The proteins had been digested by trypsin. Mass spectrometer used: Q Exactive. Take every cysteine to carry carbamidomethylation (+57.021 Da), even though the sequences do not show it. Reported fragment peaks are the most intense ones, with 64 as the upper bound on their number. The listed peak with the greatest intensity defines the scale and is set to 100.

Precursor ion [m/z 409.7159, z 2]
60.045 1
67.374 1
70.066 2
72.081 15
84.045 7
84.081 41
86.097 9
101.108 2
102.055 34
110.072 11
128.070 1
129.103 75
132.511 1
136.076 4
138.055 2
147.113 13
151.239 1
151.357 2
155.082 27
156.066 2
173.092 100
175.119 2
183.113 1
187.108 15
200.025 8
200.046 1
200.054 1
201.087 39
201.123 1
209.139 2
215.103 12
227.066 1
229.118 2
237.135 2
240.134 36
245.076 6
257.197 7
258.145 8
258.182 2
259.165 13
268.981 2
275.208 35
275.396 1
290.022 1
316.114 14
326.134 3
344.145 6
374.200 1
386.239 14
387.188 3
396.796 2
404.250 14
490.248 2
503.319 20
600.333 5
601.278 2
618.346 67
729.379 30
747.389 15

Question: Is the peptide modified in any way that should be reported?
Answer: None to report.

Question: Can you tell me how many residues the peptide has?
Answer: Its length is 7 residues.

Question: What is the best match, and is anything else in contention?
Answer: AEDVEKK 0.99

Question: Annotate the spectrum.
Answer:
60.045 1 none
67.374 1 none
70.066 2 none
72.081 15 V immonium
84.045 7 E-H2O immonium
84.081 41 K-NH3 immonium
86.097 9 none
101.108 2 K immonium
102.055 34 E immonium
110.072 11 none
128.070 1 none
129.103 75 y1-H2O
132.511 1 none
136.076 4 none
138.055 2 none
147.113 13 y1
151.239 1 none
151.357 2 none
155.082 27 none
156.066 2 none
173.092 100 a2
175.119 2 none
183.113 1 none
187.108 15 DV-CO internal
200.025 8 none
200.046 1 none
200.054 1 none
201.087 39 b2
201.123 1 VE-CO internal
209.139 2 none
215.103 12 DV internal
227.066 1 ED-H2O internal
229.118 2 VE internal
237.135 2 none
240.134 36 EK-H2O internal
245.076 6 ED internal
257.197 7 y2-H2O
258.145 8 EK internal
258.182 2 y2-NH3
259.165 13 none
268.981 2 none
275.208 35 y2
275.396 1 none
290.022 1 none
316.114 14 b3
326.134 3 EDV-H2O internal
344.145 6 EDV internal
374.200 1 y6++
386.239 14 y3-H2O
387.188 3 none
396.796 2 none
404.250 14 y3
490.248 2 none
503.319 20 y4
600.333 5 y5-H2O
601.278 2 none
618.346 67 y5
729.379 30 y6-H2O
747.389 15 y6

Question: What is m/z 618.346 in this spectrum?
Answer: m/z 618.346 is identified as y5, representing the last 5 residues (DVEKK), charge 1+.

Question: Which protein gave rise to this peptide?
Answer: Tetratricopeptide repeat protein (FUT82_00245, A0AAF1DBA5, Treponema phagedenis), residues 43 to 49 (other genes whose proteins hold it: 1).

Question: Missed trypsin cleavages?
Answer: Missed cleavages: 1; C-terminal to K6.